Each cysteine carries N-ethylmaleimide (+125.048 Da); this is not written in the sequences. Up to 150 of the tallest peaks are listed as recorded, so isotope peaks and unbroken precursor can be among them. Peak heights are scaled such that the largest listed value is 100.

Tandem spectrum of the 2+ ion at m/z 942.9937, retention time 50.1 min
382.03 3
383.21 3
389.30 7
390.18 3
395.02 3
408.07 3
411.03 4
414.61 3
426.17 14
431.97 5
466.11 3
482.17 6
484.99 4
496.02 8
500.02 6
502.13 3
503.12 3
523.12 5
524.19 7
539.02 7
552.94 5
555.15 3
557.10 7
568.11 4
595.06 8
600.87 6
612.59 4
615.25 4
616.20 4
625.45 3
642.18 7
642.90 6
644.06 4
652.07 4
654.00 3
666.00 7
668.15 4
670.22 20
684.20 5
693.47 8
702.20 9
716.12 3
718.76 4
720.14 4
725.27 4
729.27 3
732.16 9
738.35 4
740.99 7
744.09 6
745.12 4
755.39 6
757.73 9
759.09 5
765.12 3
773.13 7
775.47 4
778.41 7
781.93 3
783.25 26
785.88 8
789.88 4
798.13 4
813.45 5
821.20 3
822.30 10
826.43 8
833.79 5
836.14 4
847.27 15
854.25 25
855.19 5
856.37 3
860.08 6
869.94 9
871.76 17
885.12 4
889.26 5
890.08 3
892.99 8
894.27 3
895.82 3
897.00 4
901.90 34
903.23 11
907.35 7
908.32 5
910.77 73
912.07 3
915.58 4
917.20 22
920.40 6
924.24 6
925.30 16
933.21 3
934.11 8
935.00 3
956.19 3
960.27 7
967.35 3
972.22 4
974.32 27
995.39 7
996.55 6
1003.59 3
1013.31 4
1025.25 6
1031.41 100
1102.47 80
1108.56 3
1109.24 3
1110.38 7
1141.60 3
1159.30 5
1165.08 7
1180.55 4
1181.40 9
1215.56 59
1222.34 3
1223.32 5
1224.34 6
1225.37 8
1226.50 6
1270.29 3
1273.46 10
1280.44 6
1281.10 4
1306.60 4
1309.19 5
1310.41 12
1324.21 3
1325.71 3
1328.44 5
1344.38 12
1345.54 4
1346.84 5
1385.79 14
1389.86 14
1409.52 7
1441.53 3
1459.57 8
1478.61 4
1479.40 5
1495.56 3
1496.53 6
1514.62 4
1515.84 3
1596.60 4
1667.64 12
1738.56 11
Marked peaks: 408.07 is y4-H2O | 426.17 is y4 | 500.02 is b5 | 557.10 is b6 | 642.18 is a7 | 652.07 is b7-H2O | 670.22 is b7 | 702.20 is y6 | 757.73 is y16++ | 783.25 is b8 | 822.30 is y17++ | 854.25 is b9 | 855.19 is b9 isotope | 869.94 is b19++ | 871.76 is y18++ | 917.20 is y9 | 974.32 is y10 | 1013.31 is y11-H2O | 1031.41 is y11 | 1102.47 is y12 | 1215.56 is y13 | 1441.53 is b16-H2O | 1459.57 is b16 | 1514.62 is y16 | 1596.60 is b17 | 1667.64 is b18 | 1738.56 is b19
Rank 1: AAVEEGIIAGGGSAYIHAAK
Est. probability: 99%
Other candidates: n/a
PTMs: none | Elemental formula: C83H133N23O27 | Precursor mass error: -0.7 ppm | Backbone bonds with an ion: 15 of 19 | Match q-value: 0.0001

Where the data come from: Cleaved with trypsin. The mass spectrometer used was Orbitrap Fusion Lumos, with CID as the fragmentation method. Fragment tolerance: 0.5 m/z.